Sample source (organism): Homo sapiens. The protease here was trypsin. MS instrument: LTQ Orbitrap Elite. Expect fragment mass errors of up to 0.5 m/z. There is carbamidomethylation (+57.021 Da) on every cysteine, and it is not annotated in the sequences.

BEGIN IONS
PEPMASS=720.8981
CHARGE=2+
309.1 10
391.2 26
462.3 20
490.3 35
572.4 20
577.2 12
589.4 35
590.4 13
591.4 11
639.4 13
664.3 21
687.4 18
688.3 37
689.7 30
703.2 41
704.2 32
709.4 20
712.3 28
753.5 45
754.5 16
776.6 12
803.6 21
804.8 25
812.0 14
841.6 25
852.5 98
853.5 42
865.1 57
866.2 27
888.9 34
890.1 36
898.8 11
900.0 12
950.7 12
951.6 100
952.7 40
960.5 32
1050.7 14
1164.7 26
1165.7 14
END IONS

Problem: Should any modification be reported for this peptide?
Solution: Yes. Reportable: a SILAC label on K13.

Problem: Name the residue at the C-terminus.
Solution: Lysine (K)

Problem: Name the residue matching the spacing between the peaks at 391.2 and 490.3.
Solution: Spacing 99.1 -> valine (V), residue mass 99.1.

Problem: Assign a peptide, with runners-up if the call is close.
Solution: LYNVVVDTEVTGK(+4) (confidence 99%)

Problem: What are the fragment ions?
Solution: 309.1: y3+; 391.2: b3+; 462.3: a4+; 490.3: b4+; 572.4: b5-NH3+; 589.4: b5+; 590.4: b5+ M+1; 664.3: y12++; 688.3: b6+; 712.3: precursor-H2O++; 753.5: y7+; 754.5: y7+ M+1; 852.5: y8+; 853.5: y8+ M+1; 951.6: y9+; 952.7: y9+ M+1; 1050.7: y10+; 1164.7: y11+; 1165.7: y11+ M+1

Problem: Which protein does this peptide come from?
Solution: Structural maintenance of chromosomes protein 2 (SMC2, O95347), residues 549 to 561.

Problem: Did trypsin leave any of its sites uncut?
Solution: No missed cleavages.